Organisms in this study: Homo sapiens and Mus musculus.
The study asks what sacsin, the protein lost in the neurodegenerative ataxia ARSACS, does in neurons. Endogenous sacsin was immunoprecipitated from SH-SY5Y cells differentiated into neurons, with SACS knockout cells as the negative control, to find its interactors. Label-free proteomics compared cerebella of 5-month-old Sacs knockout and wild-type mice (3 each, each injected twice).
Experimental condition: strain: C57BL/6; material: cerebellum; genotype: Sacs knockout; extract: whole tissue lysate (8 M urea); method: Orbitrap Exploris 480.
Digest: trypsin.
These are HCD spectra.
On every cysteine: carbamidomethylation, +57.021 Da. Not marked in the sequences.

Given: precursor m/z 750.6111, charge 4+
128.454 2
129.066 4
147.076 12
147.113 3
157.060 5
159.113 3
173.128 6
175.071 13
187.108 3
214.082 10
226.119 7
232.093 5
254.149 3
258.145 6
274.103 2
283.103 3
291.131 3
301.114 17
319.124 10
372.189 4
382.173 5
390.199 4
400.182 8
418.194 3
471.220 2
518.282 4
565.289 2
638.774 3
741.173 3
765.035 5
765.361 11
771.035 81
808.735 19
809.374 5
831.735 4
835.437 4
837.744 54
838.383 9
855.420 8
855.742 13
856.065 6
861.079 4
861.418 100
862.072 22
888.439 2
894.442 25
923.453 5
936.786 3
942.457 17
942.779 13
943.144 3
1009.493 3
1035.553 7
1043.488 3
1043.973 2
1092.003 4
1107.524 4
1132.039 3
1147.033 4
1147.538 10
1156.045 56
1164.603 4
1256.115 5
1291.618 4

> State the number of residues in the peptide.
29 residues in total.

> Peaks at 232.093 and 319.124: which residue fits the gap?
The observed gap, 87.031, agrees with the residue mass of serine (S), 87.032.

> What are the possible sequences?
SSGSVASLPQSDRSSSSSQESLNRPFSSK (prob. 99%)

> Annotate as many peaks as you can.
a2 147.076 | y1 147.113 | b2-H2O 157.060 | internal SV-CO 159.113 | b2 175.071 | internal SV 187.108 | b3-H2O 214.082 | internal PQ 226.119 | b3 232.093 | internal SVA 258.145 | a4 291.131 | b4-H2O 301.114 | b4 319.124 | a5 390.199 | b5-H2O 400.182 | b5 418.194 | b6-H2O 471.220 | y9^2+ 518.282 | y5 565.289 | y21^3+ 771.035 | y22^3+ 808.735 | y7 835.437 | y23^3+ 837.744 | y16-H2O^2+ 855.420 | y24^3+ 861.418 | y25^3+ 894.442 | y26^3+ 923.453 | y17^2+ 942.457 | y9 1035.553 | y19^2+ 1043.488 | y20^2+ 1107.524 | y21-H2O^2+ 1147.033 | y21-NH3^2+ 1147.538 | y21^2+ 1156.045 | y10 1164.603 | y23^2+ 1256.115 | y24^2+ 1291.618

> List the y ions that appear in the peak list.
y1, y5, y7, y9, y10, y17, y19, y20, y21, y22, y23, y24, y25 and y26.